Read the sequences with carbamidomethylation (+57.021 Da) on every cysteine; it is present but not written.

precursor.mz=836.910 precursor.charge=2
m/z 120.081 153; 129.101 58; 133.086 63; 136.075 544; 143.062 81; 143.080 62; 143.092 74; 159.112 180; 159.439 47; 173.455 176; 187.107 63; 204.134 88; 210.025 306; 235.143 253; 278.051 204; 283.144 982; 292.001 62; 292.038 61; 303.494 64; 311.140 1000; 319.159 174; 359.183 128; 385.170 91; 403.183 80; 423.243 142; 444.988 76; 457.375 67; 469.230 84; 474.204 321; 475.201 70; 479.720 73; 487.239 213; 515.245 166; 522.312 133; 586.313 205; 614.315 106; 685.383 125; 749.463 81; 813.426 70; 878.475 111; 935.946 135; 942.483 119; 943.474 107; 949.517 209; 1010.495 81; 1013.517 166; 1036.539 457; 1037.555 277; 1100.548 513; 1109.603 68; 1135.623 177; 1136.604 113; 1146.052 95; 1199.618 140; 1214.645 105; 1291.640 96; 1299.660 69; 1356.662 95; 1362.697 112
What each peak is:
* 359.183 = y(3) +GM[Oxidation]K[Label:13C(6)15N(2)]
* 487.239 = y(4) +Q
* 586.313 = y(5) +V
* 685.383 = y(6) +V
* 813.426 = y(7) +Q
* 942.483 = y(8) +E
* 1013.517 = y(9) +A
* 1100.548 = y(10) +S
* 1199.618 = y(11) +V
* 1362.697 = y(12) +Y
* 311.140 = b(2) +YF
* 474.204 = b(3) +Y
* 423.243 = y(4)-64
* 469.230 = y(4)-18
* 522.312 = y(5)-64
* 949.517 = y(9)-64
* 1135.623 = y(11)-64
* 283.144 = a(2)
* 159.112 = internal VS-28
* 187.107 = internal VS
* 120.081 = immonium F
* 136.075 = immonium Y
Likeliest peptide: YFYVSAEQVVQGM[Oxidation]K[Label:13C(6)15N(2)] (confidence 99%)
Modified residues: oxidation on M13 and a heavy SILAC label on K14
Molecular formula: C70[13C]6H113N15[15N]2O23S
Species: Homo sapiens
Residues the ladder does not order: Y1-F2, G12-K14

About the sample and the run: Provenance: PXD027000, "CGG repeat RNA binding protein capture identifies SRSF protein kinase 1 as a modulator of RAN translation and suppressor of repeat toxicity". Sample: Homo sapiens. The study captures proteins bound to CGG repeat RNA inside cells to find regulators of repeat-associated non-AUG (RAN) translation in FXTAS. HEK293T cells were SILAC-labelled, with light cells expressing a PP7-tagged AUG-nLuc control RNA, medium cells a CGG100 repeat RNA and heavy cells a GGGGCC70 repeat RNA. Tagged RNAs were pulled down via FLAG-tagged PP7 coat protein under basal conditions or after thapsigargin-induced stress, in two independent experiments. Sample conditions: strain: HEK293T; material: cells; extract: FLAG pull-down of PP7-tagged RNA. Proteins were digested with trypsin. Instrument used: Orbitrap Fusion. Fragmentation used: HCD.